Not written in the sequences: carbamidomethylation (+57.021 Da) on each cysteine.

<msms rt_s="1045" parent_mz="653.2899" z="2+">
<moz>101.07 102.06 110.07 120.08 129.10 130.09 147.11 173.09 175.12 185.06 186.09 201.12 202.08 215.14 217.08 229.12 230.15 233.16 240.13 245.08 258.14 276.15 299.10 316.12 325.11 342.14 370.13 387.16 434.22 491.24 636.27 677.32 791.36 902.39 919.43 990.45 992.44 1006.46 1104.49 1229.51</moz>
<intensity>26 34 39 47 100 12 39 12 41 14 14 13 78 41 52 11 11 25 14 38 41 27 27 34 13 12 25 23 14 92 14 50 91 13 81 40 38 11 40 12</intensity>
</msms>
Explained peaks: {"y1": 175.12, "y3": 434.22, "y4": 491.24, "y5": 677.32, "y6": 791.36, "y7": 919.43, "y8": 990.45, "y9": 1104.49, "b2": 202.08, "b3": 316.12, "b4": 387.16, "y7-NH3": 902.39, "b2-NH3": 185.06, "b3-NH3": 299.10, "b4-NH3": 370.13, "NA internal": 186.09, "immonium Q": 101.07}
Leading candidate: SNNAQNWGMQR [0.99]
PTMs: none; Molecular formula: C52H80N20O18S; Theoretical neutral mass: 1304.5680 Da; Mass error: -2.1 ppm; Matched intensity: 52%; Backbone bonds with an ion: 8 of 10; Observed mass: 1304.565 Da; Order not shown by the fragments: S1-N2, M9-Q10

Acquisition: The sample under study is from Homo sapiens. Sample conditions: run type: fraction series; strain: Hep3B; material: cells; health: hepatocellular carcinoma; method: Q Exactive, data-dependent LC-MS/MS; fraction: fraction 2. Fragmentation was done with HCD.